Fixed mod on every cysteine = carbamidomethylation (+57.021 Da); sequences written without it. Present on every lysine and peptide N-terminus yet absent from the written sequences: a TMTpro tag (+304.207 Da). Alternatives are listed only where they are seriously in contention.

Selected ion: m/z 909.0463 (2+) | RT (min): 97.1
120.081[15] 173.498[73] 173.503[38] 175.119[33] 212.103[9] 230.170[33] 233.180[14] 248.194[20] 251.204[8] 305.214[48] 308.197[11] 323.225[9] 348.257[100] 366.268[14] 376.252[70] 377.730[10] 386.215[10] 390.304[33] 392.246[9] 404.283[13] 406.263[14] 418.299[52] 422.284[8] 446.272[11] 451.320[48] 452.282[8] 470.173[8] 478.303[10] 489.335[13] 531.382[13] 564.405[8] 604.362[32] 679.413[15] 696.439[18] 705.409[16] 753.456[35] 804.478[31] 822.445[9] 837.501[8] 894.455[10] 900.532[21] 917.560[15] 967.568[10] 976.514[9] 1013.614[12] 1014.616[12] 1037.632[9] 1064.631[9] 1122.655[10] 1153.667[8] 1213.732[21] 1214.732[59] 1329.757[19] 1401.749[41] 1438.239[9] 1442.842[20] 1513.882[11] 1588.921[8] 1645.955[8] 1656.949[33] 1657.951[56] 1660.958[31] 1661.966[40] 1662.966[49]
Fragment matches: 120.081 -> F immonium, 175.119 -> y1, 305.214 -> intact tag, 308.197 -> internal-PPL, 348.257 -> a1, 376.252 -> b1, 489.335 -> b2, 604.362 -> b3, 679.413 -> y6-NH3, 696.439 -> y6, 705.409 -> b4, 753.456 -> y7, 804.478 -> b5, 900.532 -> y8, 917.560 -> b6, 1013.614 -> y9, 1014.616 -> y9 iso1, 1064.631 -> b7, 1213.732 -> y11
Call: ALDTVLFGPPLLTR
Confidence: very high, 99%
Modified residues: only the fixed ones
Calculated monoisotopic mass: 1816.0783 Da
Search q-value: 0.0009
Observed mass: 1816.078 Da
Residues the ladder does not order: P9-T13

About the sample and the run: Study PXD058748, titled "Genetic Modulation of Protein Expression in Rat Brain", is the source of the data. The material is from Rattus norvegicus. Conditions of this sample: material: whole brain. The enzyme used for digestion was trypsin. The measurements used Orbitrap Fusion as the mass spectrometer and HCD for fragmentation.